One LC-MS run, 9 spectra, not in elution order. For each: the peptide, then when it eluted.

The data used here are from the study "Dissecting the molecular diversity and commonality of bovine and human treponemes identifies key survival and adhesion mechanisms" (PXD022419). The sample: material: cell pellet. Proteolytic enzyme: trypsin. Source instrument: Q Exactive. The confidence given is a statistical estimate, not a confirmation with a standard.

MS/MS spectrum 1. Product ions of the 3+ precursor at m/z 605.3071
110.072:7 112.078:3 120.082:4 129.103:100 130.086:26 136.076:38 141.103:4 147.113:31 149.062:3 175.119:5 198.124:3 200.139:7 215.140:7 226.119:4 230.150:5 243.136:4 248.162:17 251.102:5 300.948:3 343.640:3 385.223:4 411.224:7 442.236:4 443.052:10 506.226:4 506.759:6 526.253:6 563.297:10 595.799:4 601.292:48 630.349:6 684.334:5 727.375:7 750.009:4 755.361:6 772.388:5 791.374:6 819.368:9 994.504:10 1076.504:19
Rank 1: IRDTDM(ox)AKEIVDYTK
Certainty: 99%
Marked peaks:
m/z 129.103: y1-H2O
m/z 601.292: b5
m/z 136.076: immonium Y
m/z 147.113: y1
m/z 130.086: y1-NH3
m/z 1076.504: b9
m/z 248.162: y2
m/z 819.368: b7
m/z 200.139: internal AK
m/z 411.224: y3
m/z 215.140: internal EI-CO
m/z 526.253: y4
m/z 791.374: a7
m/z 684.334: b6-CH4SO
m/z 230.150: y2-H2O
m/z 243.136: internal EI
m/z 385.223: b3
RT (min): 34.1

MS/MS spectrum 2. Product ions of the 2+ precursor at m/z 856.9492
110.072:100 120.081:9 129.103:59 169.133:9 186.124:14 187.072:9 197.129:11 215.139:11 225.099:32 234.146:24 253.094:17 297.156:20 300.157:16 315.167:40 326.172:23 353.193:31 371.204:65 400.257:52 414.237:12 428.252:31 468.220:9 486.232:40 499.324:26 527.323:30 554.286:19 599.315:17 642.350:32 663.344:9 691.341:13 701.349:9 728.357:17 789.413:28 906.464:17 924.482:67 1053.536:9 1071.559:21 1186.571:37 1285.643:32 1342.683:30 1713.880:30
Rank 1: KGEIVDFPVEIDHSK
Certainty: 99%
Marked peaks:
m/z 110.072: immonium H
m/z 924.482: y8
m/z 371.204: y3
m/z 129.103: y1-H2O
m/z 400.257: a4
m/z 315.167: b3
m/z 486.232: y4
m/z 1186.571: y10
m/z 225.099: internal HS
m/z 1285.643: y11
m/z 642.350: b6
m/z 353.193: y3-H2O
m/z 428.252: b4
m/z 1342.683: b12
m/z 527.323: b5
m/z 789.413: b7
m/z 499.324: a5
m/z 234.146: y2
m/z 326.172: internal PVE
m/z 1071.559: y9
m/z 297.156: b3-H2O
m/z 554.286: internal PVEID
m/z 728.357: y6
m/z 599.315: y5
m/z 253.094: internal DH
m/z 906.464: y8-H2O
m/z 300.157: internal GEI
m/z 186.124: b2
m/z 691.341: internal PVEIDH
m/z 197.129: internal PV
m/z 468.220: y4-H2O
m/z 120.081: immonium F
m/z 663.344: b12-NH3²⁺
m/z 169.133: internal PV-CO
m/z 187.072: internal GE
m/z 1053.536: y9-H2O
RT (min): 44.8

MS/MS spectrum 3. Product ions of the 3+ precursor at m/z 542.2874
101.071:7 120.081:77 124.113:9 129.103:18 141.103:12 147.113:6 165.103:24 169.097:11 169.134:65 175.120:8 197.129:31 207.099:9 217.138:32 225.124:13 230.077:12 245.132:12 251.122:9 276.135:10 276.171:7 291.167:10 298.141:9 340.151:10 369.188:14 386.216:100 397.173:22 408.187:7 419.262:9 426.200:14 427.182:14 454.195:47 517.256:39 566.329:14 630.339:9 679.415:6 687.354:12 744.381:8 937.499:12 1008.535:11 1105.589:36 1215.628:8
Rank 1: LMFQPAEEIFKGSK
Certainty: 99%
Marked peaks:
m/z 120.081: immonium F
m/z 1105.589: y10
m/z 217.138: a2
m/z 129.103: y1-H2O
m/z 566.329: y5
m/z 426.200: internal QPAE
m/z 427.182: internal PAEE
m/z 245.132: b2
m/z 937.499: y8
m/z 687.354: b12-H2O²⁺
m/z 1008.535: y9
m/z 291.167: y3
m/z 298.141: internal PAE
m/z 419.262: y4
m/z 1215.628: y11-H2O
m/z 101.071: immonium Q
m/z 679.415: y6
m/z 147.113: y1
RT (min): 55.9

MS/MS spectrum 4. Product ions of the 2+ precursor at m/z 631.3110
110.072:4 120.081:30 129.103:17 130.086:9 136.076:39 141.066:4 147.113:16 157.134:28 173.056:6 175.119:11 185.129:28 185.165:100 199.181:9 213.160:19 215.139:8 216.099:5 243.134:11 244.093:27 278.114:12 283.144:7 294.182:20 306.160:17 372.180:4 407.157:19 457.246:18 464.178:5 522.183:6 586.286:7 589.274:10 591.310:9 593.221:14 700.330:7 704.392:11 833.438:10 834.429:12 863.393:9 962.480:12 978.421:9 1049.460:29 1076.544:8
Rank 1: VIADYNEYFK
Certainty: 99%
Marked peaks:
m/z 185.165: a2
m/z 136.076: immonium Y
m/z 120.081: immonium F
m/z 1049.460: y8
m/z 244.093: internal NE
m/z 294.182: y2
m/z 407.157: internal YNE
m/z 213.160: b2
m/z 457.246: y3
m/z 129.103: y1-H2O
m/z 147.113: y1
m/z 278.114: internal YN
m/z 863.393: y6
m/z 130.086: y1-NH3
m/z 978.421: y7
m/z 586.286: y4
m/z 700.330: y5
m/z 522.183: internal DYNE
m/z 216.099: internal NE-CO
m/z 464.178: internal ADYN
Likely co-fragmented peptide: LALEEIEVTSR (2+, m/z 630.35): y1 175.119, b2 185.129, y5 591.310, y6 704.392, y7 833.438, y8 962.480
RT (min): 50.5

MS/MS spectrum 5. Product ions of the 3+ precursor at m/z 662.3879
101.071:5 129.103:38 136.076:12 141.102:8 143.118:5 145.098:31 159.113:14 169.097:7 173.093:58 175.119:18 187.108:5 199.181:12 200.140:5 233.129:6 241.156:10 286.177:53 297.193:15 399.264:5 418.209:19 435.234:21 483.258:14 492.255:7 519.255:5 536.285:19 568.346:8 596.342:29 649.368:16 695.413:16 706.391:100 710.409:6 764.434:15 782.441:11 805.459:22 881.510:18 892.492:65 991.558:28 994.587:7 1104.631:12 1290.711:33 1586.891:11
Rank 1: TAIIPAKGEIVSVGITPYR
Certainty: 99%
Marked peaks:
m/z 706.391: y6
m/z 892.492: y8
m/z 173.093: b2
m/z 286.177: b3
m/z 1290.711: y12
m/z 145.098: a2
m/z 596.342: internal PAKGEI
m/z 991.558: y9
m/z 805.459: y7
m/z 435.234: y3
m/z 418.209: y3-NH3
m/z 536.285: y4
m/z 175.119: y1
m/z 881.510: b9
m/z 649.368: y5
m/z 297.193: internal PAK
m/z 483.258: internal PAKGE
m/z 159.113: internal VS-CO
m/z 136.076: immonium Y
m/z 1586.891: y15
m/z 141.102: internal PA-CO
m/z 994.587: b10
m/z 169.097: internal PA
m/z 200.140: internal AK
m/z 519.255: y4-NH3
m/z 399.264: b4
m/z 187.108: internal VS
RT (min): 53.0

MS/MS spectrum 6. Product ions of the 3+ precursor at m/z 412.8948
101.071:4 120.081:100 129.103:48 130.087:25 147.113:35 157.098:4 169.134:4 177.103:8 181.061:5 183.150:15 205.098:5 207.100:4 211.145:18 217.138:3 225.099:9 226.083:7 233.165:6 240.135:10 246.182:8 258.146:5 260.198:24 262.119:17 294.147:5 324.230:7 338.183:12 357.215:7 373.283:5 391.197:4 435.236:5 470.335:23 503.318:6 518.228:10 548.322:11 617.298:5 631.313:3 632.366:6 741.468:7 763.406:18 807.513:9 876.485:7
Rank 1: VGGFLMEKEVK
Certainty: 99%
Marked peaks:
m/z 120.081: immonium F
m/z 129.103: a2
m/z 147.113: y1
m/z 130.087: y1-NH3
m/z 763.406: y6
m/z 262.119: internal GGF
m/z 240.135: internal EK-H2O
m/z 518.228: internal MEKE
m/z 177.103: internal GF-CO
m/z 246.182: y2
m/z 876.485: y7
m/z 357.215: y3-H2O
m/z 503.318: y4
m/z 632.366: y5
m/z 258.146: internal EK
m/z 205.098: internal GF
m/z 157.098: b2
RT (min): 38.3

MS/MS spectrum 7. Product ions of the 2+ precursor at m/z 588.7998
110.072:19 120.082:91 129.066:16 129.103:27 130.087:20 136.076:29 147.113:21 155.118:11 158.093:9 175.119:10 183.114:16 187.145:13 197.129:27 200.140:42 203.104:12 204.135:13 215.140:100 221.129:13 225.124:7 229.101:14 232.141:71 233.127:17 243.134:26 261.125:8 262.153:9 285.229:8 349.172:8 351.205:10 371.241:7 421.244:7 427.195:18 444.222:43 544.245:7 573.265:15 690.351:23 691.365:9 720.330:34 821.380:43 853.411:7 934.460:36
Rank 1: EILTFEPDGR
Certainty: 99%
Marked peaks:
m/z 215.140: a2
m/z 120.082: immonium F
m/z 232.141: y2
m/z 821.380: y7
m/z 444.222: y4
m/z 934.460: y8
m/z 720.330: y6
m/z 243.134: b2
m/z 427.195: y4-NH3
m/z 573.265: y5
m/z 175.119: y1
m/z 158.093: y1-NH3
m/z 225.124: b2-H2O
RT (min): 49.2

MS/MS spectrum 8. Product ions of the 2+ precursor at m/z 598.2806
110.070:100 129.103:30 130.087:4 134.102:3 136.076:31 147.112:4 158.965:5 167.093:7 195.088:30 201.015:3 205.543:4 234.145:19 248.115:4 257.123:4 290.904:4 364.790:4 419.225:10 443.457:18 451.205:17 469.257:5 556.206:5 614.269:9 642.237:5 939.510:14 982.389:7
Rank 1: HGANAYYGQSK
Certainty: 99%
Marked peaks:
m/z 110.070: immonium H
m/z 136.076: immonium Y
m/z 129.103: y1-H2O
m/z 195.088: b2
m/z 234.145: y2
m/z 451.205: b5
m/z 419.225: y4
m/z 614.269: b6
m/z 167.093: a2
m/z 130.087: y1-NH3
m/z 248.115: b3-H2O
m/z 257.123: internal ANA
m/z 147.112: y1
RT (min): 16.5

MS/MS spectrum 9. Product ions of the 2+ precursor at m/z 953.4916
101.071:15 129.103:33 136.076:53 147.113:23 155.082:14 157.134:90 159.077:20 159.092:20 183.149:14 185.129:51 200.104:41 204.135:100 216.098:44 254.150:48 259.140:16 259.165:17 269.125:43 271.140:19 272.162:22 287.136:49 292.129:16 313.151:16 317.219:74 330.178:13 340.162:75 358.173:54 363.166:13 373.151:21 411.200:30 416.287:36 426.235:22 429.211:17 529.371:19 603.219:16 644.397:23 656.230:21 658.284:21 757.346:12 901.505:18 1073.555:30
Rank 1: AISAGAAYQGDAWDLVIGK
Certainty: 99%
Marked peaks:
m/z 204.135: y2
m/z 157.134: a2
m/z 317.219: y3
m/z 136.076: immonium Y
m/z 185.129: b2
m/z 287.136: internal SAGA
m/z 254.150: b3-H2O
m/z 216.098: internal SAG
m/z 200.104: internal AGA
m/z 416.287: y4
m/z 129.103: y1-H2O
m/z 1073.555: y10
m/z 644.397: y6
m/z 147.113: y1
m/z 272.162: b3
m/z 373.151: internal DAW
m/z 159.077: internal SA
m/z 159.092: immonium W
m/z 529.371: y5
m/z 271.140: internal AGAA
m/z 292.129: internal YQ
m/z 101.071: immonium Q
m/z 363.166: internal AYQ
RT (min): 66.2